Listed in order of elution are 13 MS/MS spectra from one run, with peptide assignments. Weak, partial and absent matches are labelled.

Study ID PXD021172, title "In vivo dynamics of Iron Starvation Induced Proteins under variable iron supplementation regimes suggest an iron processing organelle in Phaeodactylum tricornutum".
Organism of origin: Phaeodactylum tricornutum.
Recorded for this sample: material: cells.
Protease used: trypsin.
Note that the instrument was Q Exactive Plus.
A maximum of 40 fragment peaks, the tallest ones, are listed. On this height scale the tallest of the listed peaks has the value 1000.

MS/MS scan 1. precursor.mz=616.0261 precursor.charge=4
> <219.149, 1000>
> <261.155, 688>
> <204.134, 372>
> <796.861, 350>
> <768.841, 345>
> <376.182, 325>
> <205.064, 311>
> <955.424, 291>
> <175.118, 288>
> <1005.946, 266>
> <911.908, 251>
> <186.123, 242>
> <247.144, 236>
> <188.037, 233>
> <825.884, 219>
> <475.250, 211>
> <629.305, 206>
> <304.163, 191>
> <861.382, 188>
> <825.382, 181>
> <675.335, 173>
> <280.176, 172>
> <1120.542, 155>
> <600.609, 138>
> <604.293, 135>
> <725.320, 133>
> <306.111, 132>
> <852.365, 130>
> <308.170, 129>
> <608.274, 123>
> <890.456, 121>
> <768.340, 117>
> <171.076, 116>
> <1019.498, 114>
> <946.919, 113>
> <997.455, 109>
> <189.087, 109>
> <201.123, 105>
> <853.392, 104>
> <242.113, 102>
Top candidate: VFGM[+15.9949]TSTEGYDHTESKAEVD[+57.0215]GK
Probability: 0.70
Other possibilities: another sequence or form (prob. 0.30)
What each peak is: 204.134 y2, 376.182 y3, 475.250 y4, 604.293 y5, 675.335 y6, 890.456 y8, 1019.498 y9, 1120.542 y10, 629.305 y11^2+, 796.861 y14^2+, 861.382 y15^2+, 911.908 y16^2+, 608.274 y16^3+, 955.424 y17^2+, 1005.946 y18^2+, 247.144 b2, 304.163 b3, 186.123 y2-18, 219.149 a2, 171.076 internal TS-18, 189.087 internal TS, 205.064 internal GM[+15.9949], 306.111 internal GM[+15.9949]T

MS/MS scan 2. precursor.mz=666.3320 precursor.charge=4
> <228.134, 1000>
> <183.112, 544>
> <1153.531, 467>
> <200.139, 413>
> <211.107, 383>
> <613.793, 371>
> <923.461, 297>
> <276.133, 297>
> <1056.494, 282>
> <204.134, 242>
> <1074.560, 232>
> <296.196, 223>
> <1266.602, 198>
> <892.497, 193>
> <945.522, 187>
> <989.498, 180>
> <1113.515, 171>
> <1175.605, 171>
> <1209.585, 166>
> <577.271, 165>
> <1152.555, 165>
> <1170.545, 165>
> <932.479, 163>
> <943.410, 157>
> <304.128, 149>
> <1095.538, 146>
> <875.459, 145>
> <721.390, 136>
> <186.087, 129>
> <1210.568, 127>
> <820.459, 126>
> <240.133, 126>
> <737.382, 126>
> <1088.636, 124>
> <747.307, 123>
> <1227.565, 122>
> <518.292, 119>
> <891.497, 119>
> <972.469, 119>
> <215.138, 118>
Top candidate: unknown

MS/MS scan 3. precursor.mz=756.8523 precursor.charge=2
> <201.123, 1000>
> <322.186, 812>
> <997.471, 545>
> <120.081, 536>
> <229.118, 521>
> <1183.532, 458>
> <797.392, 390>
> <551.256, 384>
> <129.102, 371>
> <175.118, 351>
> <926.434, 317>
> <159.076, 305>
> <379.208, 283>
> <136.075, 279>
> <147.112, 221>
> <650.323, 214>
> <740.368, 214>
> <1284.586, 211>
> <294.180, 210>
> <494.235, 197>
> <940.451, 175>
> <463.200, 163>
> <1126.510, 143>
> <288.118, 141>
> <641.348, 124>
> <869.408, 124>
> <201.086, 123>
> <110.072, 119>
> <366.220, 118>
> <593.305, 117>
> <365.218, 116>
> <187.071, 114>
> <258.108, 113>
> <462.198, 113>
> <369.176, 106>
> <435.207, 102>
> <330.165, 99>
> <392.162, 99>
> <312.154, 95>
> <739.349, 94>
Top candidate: DLTGEAEFVGD[+57.0215]FR
Probability: 0.75
Other possibilities: another sequence or form (prob. 0.25)
What each peak is: 175.118 y1, 322.186 y2, 494.235 y3, 551.256 y4, 650.323 y5, 797.392 y6, 926.434 y7, 997.471 y8, 1126.510 y9, 1183.532 y10, 1284.586 y11, 229.118 b2, 330.165 b3, 312.154 b3-18, 369.176 b4-18, 201.123 a2, 159.076 internal TG, 187.071 internal GE, 201.086 internal EA, 258.108 internal GEA, 288.118 internal TGE, 120.081 Imm-F

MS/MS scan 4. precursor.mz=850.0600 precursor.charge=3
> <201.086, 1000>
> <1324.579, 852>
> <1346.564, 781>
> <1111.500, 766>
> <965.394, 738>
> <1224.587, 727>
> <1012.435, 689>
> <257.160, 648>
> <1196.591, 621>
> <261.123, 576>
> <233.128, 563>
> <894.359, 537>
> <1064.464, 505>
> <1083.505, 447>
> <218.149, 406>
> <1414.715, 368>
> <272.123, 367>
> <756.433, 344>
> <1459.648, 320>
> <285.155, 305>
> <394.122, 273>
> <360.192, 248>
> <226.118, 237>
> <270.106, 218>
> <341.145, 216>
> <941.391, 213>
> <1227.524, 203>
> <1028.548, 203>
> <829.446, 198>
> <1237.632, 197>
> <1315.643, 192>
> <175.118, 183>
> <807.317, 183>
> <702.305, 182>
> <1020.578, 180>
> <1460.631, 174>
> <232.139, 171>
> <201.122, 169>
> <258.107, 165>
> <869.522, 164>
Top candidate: AEAEGATFAAAVLPYVASC[+57.0215]NAEDAK with a sodium ion in place of a proton (+21.982 Da); the site is not settled
Probability: 0.90
Other possibilities: none close
What each peak is: 218.149 y2, 894.359 y8, 965.394 y9, 1064.464 y10, 1227.524 y11, 1324.579 y12, 201.086 b2, 272.123 b3, 941.391 b10, 1012.435 b11, 1111.500 b12, 1224.587 b13, 201.122 y2-17, 1083.505 a12, 1196.591 a13, 233.128 internal PY-28, 261.123 internal PY, 360.192 internal PYV

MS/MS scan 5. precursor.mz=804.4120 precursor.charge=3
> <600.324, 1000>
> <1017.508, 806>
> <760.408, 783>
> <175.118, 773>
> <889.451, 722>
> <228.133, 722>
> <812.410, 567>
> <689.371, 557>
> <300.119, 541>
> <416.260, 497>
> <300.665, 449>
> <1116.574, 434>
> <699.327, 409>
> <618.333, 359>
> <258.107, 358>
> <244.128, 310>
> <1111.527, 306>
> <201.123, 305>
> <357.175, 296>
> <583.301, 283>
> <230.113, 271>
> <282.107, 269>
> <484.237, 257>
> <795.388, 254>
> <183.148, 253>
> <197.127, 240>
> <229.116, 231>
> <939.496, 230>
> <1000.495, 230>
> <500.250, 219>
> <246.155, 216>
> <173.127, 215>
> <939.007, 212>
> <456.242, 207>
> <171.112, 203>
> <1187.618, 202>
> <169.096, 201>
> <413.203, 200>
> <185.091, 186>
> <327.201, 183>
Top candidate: INVEQDLPSDLAVQEAAW[+15.9949]GLAR
Probability: 0.90
Other possibilities: none close
What each peak is: 175.118 y1, 246.155 y2, 416.260 y4, 618.333 y5, 689.371 y6, 760.408 y7, 889.451 y8, 1017.508 y9, 1116.574 y10, 1187.618 y11, 228.133 b2, 327.201 b3, 456.242 b4, 699.327 b6, 812.410 b7, 1111.527 b10, 500.250 y9-18^2+, 795.388 b7-17, 171.112 internal AV, 185.091 internal PS, 201.123 internal VE-28, 229.116 internal VE, 230.113 internal EQ-28, 258.107 internal EQ, 282.107 internal PSD-18, 300.119 internal PSD, 357.175 internal VEQ, 413.203 internal DLPS, 484.237 internal PSDLA

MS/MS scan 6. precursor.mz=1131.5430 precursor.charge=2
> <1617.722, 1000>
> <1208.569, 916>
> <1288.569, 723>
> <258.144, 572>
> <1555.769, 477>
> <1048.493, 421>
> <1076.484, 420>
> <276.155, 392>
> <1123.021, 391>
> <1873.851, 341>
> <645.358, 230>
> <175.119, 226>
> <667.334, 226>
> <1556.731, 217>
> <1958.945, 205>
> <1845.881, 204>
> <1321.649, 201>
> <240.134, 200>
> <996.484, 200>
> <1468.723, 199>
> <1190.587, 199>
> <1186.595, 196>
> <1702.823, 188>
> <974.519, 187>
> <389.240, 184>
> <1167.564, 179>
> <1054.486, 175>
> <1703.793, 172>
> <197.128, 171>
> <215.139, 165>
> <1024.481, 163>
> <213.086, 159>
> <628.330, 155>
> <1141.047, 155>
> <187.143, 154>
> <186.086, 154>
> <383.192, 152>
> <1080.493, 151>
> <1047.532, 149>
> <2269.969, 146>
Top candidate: LTQGC[+57.0215]FSFLPDLTDQQIEK + a sodium ion in place of a proton (+21.982 Da) (site open)
Probability: 0.90
Other possibilities: none close
What each peak is: 276.155 y2, 389.240 y3, 645.358 y5, 974.519 y8, 1208.569 y10, 1321.649 y11, 1468.723 y12, 1555.769 y13, 1702.823 y14, 1024.481 y17^2+, 215.139 b2, 1054.486 b9, 1288.569 b11, 1617.722 b14, 1873.851 b16, 258.144 y2-18, 628.330 y5-17, 1190.587 y10-18, 197.128 b2-18, 383.192 b4-17, 187.143 a2, 1123.021 precursor-17^2+, 186.086 internal QG

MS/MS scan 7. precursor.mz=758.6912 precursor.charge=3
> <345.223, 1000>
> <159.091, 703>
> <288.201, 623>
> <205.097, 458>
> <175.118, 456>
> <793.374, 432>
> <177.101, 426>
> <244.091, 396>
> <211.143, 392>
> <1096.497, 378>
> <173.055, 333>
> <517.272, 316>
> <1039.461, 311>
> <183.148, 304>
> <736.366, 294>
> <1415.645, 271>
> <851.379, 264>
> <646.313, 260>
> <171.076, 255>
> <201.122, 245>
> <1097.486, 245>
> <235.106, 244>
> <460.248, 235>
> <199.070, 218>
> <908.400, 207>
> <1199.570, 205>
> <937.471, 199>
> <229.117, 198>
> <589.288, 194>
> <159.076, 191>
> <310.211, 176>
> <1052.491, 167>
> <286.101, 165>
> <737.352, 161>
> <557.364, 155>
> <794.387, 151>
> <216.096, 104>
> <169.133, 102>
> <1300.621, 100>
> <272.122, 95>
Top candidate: GFLGYSDEPLVSTDFEGD[+57.0215]LR
Probability: 0.30
Other possibilities: GFLGYSDEPLVSTDFE[+57.0215]GDLR (prob. 0.05); another sequence or form (prob. 0.65)
Too few site-determining ions to place the modification firmly.
What each peak is (best match): 175.118 y1, 288.201 y2, 460.248 y3, 517.272 y4, 646.313 y5, 793.374 y6, 908.400 y7, 1096.497 y9, 205.097 b2, 589.288 y10-18^2+, 177.101 a2, 310.211 internal PLV

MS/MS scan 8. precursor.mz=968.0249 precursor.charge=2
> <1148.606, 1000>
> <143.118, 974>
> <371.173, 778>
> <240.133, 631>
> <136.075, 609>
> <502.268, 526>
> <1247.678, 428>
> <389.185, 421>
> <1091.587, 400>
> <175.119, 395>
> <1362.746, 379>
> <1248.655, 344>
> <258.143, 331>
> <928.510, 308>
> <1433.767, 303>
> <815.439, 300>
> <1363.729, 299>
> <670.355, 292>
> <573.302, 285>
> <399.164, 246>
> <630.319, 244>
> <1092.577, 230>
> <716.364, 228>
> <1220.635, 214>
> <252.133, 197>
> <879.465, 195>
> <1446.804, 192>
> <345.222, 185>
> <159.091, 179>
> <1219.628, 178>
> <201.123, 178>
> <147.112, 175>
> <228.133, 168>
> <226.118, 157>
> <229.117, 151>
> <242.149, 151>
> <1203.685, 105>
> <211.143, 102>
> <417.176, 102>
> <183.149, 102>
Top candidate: [+57.0215]-ISM[+15.9949]LAVVGYLVQENGIR
Probability: 0.30
Other possibilities: another sequence or form (prob. 0.70)
What each peak is: 175.119 y1, 345.222 y3, 716.364 y6, 815.439 y7, 928.510 y8, 1091.587 y9, 1148.606 y10, 1247.678 y11, 258.143 b2, 240.133 b2-18, 670.355 b6-18, 143.118 a1, 228.133 internal VQ, 136.075 Imm-Y

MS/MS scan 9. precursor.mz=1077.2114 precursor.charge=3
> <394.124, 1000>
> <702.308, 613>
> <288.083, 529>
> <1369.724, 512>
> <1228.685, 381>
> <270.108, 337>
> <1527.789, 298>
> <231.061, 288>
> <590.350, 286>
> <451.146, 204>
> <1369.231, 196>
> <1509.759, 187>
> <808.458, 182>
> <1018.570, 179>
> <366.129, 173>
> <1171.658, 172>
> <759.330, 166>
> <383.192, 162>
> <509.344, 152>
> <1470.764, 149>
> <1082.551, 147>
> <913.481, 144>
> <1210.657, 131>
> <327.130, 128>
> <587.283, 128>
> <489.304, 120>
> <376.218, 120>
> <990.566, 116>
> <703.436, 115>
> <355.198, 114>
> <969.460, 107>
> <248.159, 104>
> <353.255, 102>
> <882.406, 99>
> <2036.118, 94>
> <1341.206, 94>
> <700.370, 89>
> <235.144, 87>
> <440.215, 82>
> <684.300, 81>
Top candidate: DDYVPGDLGFDPLGLKPSDPEE[+57.0215]LITLQTK
Probability: 0.15
Other possibilities: DDYVPGDLGFDPLGLKPSDPE[+57.0215]ELITLQTK (prob. 0.15); another sequence or form (prob. 0.70)
Too few site-determining ions to place the modification firmly.
What each peak is (best match): 248.159 y2, 376.218 y3, 489.304 y4, 590.350 y5, 703.436 y6, 1228.685 y10, 1527.789 y13, 2036.118 y18, 1018.570 y18^2+, 1369.231 y25^2+, 231.061 b2, 394.124 b3, 1210.657 y10-18, 1509.759 y13-18, 366.129 a3, 270.108 internal PGD, 383.192 internal PGDL, 440.215 internal PGDLG, 509.344 internal PLGLK, 587.283 internal PGDLGF, 1369.724 y25^2+ 13C

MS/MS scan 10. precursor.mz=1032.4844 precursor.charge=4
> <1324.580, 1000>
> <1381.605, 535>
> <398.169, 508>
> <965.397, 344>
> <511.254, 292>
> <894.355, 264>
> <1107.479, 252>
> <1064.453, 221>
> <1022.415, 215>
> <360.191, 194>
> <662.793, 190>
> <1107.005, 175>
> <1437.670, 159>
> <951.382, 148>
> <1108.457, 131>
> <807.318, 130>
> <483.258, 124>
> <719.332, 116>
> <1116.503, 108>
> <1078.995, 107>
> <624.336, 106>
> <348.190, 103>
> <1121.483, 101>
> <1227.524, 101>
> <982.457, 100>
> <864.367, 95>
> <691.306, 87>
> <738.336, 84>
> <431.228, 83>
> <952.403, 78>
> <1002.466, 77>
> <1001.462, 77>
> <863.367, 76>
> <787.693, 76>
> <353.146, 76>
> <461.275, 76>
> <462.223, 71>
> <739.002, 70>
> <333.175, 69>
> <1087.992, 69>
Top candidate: YAYIIENDGFTE[+57.0215]KAEAEGATFAAAVLPYVASC[+57.0215]NAEDAK
Probability: 0.10
Other possibilities: YAYIIENDGFTEKAE[+57.0215]AEGATFAAAVLPYVASC[+57.0215]NAEDAK (prob. 0.10); YAYIIENDGFTEKAEAE[+57.0215]GATFAAAVLPYVASC[+57.0215]NAEDAK (prob. 0.10); another sequence or form (prob. 0.70)
Too few site-determining ions to place the modification firmly.
What each peak is (best match): 333.175 y3, 462.223 y4, 807.318 y7, 894.355 y8, 965.397 y9, 1064.453 y10, 1227.524 y11, 1324.580 y12, 662.793 y12^2+, 1437.670 y13, 719.332 y13^2+, 398.169 b3, 511.254 b4, 624.336 b5, 982.457 b8, 1001.462 b17^2+, 1107.005 b20-18^2+, 1107.479 b20-17^2+, 483.258 a4, 348.190 internal AYI, 360.191 internal PYV, 431.228 internal PYVA, 461.275 internal AYII

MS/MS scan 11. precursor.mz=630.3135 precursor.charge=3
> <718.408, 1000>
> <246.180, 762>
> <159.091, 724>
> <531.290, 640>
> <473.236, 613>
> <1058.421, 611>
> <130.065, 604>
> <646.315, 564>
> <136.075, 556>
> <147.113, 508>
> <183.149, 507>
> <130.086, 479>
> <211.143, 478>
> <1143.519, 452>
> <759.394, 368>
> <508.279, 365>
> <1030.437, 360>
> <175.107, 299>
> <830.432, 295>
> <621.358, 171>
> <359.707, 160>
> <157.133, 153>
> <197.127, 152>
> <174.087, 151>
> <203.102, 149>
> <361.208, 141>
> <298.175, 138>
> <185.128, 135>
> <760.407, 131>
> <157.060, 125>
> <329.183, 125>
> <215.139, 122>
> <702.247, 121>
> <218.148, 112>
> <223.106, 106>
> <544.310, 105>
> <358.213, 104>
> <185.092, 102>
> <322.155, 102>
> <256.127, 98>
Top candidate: NSYWELWGLPLFDVK + a sodium ion in place of a proton (+21.982 Da) (site open)
Probability: 0.90
Other possibilities: none close
What each peak is: 147.113 y1, 246.180 y2, 361.208 y3, 508.279 y4, 621.358 y5, 718.408 y6, 359.707 y6^2+, 702.247 b5, 1058.421 b8, 130.086 y1-17, 174.087 a2, 1030.437 a8, 183.149 internal LP-28, 211.143 internal LP, 358.213 internal PLF, 473.236 internal PLFD, 136.075 Imm-Y, 159.091 Imm-W

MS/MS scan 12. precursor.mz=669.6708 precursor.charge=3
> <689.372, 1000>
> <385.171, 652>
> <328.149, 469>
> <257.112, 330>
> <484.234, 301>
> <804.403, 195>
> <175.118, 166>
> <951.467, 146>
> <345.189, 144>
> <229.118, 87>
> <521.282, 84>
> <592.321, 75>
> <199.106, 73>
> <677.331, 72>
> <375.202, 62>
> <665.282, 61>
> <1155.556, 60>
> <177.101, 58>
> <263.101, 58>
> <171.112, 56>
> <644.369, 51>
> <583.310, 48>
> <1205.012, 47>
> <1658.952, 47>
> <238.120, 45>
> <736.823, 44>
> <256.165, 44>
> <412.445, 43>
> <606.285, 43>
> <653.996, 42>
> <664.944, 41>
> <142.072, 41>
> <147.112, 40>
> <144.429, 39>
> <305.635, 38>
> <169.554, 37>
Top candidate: [+27.9949]-DLAGVVAPTGFFDPAGFAAR
Probability: 0.90
Other possibilities: none close
What each peak is: 175.118 y1, 521.282 y5, 592.321 y6, 689.372 y7, 345.189 y7^2+, 804.403 y8, 951.467 y9, 1155.556 y11, 677.331 y13^2+, 257.112 b2, 328.149 b3, 385.171 b4, 484.234 b5, 583.310 b6, 229.118 a2, 171.112 internal VA, 199.106 internal PT, 256.165 internal GVV, 263.101 internal FD

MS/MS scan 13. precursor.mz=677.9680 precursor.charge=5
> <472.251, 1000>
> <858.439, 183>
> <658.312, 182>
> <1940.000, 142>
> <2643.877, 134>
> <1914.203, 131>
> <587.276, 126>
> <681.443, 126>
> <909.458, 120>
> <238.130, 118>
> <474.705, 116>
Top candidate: LVDNPLDAAPFLPLLLPALQTNAESIADPEAR picked at isotope +1
Probability: 0.60
Other possibilities: another sequence or form (prob. 0.40)
What each peak is: 472.251 y4, 587.276 y5, 658.312 y6, 858.439 y8, 909.458 b9